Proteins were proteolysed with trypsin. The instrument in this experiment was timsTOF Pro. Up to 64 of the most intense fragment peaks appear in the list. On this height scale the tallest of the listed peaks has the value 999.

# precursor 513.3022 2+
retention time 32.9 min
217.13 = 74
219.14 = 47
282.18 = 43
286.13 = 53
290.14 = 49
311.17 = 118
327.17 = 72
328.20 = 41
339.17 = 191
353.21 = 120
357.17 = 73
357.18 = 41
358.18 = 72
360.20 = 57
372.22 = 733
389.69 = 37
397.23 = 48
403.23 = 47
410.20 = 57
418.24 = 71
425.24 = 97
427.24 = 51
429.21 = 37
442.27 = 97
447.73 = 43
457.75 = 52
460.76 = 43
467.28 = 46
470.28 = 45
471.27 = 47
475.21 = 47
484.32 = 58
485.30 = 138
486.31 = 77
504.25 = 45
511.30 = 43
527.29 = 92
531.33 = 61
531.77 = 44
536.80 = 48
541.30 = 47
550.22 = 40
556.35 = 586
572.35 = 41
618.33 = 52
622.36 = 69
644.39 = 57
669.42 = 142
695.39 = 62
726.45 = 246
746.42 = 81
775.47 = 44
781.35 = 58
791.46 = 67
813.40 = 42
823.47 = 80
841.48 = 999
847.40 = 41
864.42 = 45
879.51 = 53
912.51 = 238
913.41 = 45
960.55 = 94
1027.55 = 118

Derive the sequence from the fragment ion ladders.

Neutral precursor mass: 1024.590 Da, from m/z 513.3022 at charge 2+.

y ladder, read from the C-terminal end, beginning with water plus a proton (19.018):
y 372.22: +353.20 = a gap, left open
y 485.30: +113.08 = L/I
y 556.35: +71.05 = A
y 669.42: +113.07 = L/I
y 726.45: +57.03 = G
y 841.48: +115.03 = D
y 912.51: +71.03 = A
From: last y ion; to: whole peptide (MH+); difference: 113.09 = L/I

With a proton (1.007) as the starting point, the b ladder from the N-terminus reads:
b 357.18: +356.17 = a gap, left open
b 541.30: +184.12 = a gap that fits A + L/I (order open)
b 879.51: +338.21 = a gap, left open
Whole peptide (MH+, less water) minus the last b ion: 128.08 = K

From b 879.51, y 372.22 and the neutral mass: 225.13 = a gap that fits P + Q (order open)

What the steps support is LADGLAL[gap 225.13]K; they leave the rest open. Leu and Ile weigh the same, so both are written L.

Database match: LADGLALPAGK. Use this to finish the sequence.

Gap 225.13 -> PAG (225.111)
Its calculated mass is 1024.592 Da, and the precursor gives 1024.590.

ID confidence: confident, 99%
Fragment assignments:
internal ALP: 282.18
b4-H2O: 339.17
b4: 357.18
y4: 372.22
y5: 485.30
b6: 541.30
y6: 556.35
y7: 669.42
y8: 726.45
y9-H2O: 823.47
y9: 841.48
b10: 879.51
y10: 912.51